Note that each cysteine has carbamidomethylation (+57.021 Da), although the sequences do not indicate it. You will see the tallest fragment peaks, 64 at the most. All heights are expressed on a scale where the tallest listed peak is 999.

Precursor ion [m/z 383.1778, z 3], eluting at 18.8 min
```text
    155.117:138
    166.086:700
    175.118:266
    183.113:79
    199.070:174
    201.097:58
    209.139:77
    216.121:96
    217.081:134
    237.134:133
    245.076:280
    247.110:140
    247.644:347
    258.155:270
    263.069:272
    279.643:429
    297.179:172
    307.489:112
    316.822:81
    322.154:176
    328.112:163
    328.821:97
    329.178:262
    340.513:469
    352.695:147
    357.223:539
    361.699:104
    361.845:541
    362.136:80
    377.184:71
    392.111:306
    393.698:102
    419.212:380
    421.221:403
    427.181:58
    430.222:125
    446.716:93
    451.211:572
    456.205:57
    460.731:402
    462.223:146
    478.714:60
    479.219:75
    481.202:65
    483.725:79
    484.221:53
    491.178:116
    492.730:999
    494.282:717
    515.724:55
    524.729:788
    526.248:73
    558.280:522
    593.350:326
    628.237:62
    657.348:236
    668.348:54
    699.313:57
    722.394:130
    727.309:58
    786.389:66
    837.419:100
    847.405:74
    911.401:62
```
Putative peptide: VM[+15.9949]DEVHVM[+15.9949]R
Confidence: very high
Could also be: nothing close
Formula: C46H78N14O16S2
Intensity explained: 68%
Organism: Nitrososphaera viennensis
Measured neutral mass: 1146.512 Da
Order not shown by the fragments: none
Identified fragments:
| m/z | ion |
|---|---|
| 175.118 | y_1 |
| 183.113 | b_2-CH4SO |
| 247.110 | b_2 |
| 247.644 | y_4-CH4SO^2+ |
| 258.155 | y_2-CH4SO |
| 279.643 | y_4^2+ |
| 297.179 | y_5-CH4SO^2+ |
| 322.154 | y_2 |
| 329.178 | y_5^2+ |
| 357.223 | y_3-CH4SO |
| 361.699 | y_6-CH4SO^2+ |
| 361.845 | parent-CH4SO^3+ |
| 362.136 | b_3 |
| 392.111 | int M[+15.9949]DE |
| 393.698 | y_6^2+ |
| 419.212 | y_7-CH4SO^2+ |
| 421.221 | y_3 |
| 427.181 | b_4-CH4SO |
| 451.211 | y_7^2+ |
| 481.202 | int DEVH |
| 491.178 | b_4 |
| 492.730 | y_8-CH4SO^2+ |
| 494.282 | y_4-CH4SO |
| 515.724 | y_8-H2O^2+ |
| 524.729 | y_8^2+ |
| 526.248 | b_5-CH4SO |
| 558.280 | y_4 |
| 593.350 | y_5-CH4SO |
| 657.348 | y_5 |
| 699.313 | a_6 |
| 722.394 | y_6-CH4SO |
| 727.309 | b_6 |
| 786.389 | y_6 |
| 837.419 | y_7-CH4SO |

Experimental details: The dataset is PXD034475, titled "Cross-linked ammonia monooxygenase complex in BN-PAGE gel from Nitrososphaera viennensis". organism=Nitrososphaera viennensis EN76. Sample conditions: strain: EN76; material: membrane protein complex (ammonia monooxygenase band); treatment: DSSO cross-linking; medium: freshwater medium with ammonium chloride and pyruvate, continuous culture; extract: DDM membrane extract, BN-PAGE band 7. The protease here was trypsin. The spectra come from Q Exactive HF, and fragmentation was by HCD.